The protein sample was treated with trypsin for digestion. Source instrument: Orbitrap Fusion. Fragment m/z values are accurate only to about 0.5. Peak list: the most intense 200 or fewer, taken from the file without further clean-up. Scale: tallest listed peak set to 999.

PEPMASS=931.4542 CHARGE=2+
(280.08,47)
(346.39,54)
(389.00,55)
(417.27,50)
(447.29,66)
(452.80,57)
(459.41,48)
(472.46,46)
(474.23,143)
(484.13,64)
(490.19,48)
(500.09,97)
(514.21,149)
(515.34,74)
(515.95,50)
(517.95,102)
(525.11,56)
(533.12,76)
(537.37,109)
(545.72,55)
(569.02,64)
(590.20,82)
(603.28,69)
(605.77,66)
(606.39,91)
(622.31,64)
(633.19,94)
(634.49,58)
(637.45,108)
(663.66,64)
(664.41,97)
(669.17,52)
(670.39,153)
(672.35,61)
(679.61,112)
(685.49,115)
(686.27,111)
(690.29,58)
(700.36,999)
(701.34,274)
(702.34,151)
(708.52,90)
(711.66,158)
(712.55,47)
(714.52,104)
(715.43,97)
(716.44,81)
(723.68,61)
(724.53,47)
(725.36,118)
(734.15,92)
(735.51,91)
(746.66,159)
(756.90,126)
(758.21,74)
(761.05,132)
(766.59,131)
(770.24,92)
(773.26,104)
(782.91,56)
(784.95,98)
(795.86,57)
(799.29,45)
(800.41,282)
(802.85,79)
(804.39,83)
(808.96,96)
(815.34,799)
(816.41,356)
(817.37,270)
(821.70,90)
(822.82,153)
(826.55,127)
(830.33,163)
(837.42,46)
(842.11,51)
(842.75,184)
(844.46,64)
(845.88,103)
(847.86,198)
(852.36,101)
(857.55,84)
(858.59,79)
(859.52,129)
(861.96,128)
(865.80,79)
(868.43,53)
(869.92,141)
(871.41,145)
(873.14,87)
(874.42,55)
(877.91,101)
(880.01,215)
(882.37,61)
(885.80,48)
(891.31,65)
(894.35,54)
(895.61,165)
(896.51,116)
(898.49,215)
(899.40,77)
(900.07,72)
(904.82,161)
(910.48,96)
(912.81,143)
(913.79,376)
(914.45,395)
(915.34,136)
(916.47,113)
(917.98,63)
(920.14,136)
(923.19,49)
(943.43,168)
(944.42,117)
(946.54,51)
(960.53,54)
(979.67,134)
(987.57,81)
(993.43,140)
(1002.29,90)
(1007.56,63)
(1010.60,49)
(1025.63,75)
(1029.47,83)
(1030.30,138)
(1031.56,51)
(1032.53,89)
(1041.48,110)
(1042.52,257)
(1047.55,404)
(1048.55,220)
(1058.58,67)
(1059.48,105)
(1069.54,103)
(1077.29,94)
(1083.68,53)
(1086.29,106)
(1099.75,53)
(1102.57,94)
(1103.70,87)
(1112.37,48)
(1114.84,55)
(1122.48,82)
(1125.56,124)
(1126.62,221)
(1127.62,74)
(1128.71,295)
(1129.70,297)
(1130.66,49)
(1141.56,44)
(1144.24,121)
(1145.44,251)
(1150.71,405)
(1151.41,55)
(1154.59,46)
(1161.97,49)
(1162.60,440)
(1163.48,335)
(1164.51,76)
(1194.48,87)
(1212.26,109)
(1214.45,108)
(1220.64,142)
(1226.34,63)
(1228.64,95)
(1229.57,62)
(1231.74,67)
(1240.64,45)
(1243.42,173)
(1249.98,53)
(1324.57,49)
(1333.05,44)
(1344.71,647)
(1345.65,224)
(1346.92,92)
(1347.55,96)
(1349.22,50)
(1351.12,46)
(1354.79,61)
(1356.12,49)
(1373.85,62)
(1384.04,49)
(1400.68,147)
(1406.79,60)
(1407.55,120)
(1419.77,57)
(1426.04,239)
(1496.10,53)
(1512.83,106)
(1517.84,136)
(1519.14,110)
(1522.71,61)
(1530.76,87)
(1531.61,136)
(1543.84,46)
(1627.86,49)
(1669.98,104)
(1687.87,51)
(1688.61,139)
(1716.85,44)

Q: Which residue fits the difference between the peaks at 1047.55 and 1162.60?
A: gap=115.05; residue=aspartate (D); residue mass=115.03

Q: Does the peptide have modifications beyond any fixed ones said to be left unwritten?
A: Yes. To report: oxidation on M2.

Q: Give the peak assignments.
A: 474.23 y4; 603.28 y5 +E; 700.36 y6 +P; 815.34 y7 +D; 1041.48 y9 +LL; 1128.71 y10 +S; 1344.71 y12 +DT; 1530.76 y13 +W; 633.19 b5; 1047.55 b9; 1162.60 b10 +D; 1687.87 b15; 910.48 y8-18; 1029.47 b9-18; 490.19 a4; 701.34 y6 M+1; 816.41 y7 M+1; 1048.55 b9 M+1; 1163.48 b10 M+1; 1345.65 y12 M+1

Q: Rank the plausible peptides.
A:
1. AM[+15.9949]LWDTSLLDPEEGIR: 98%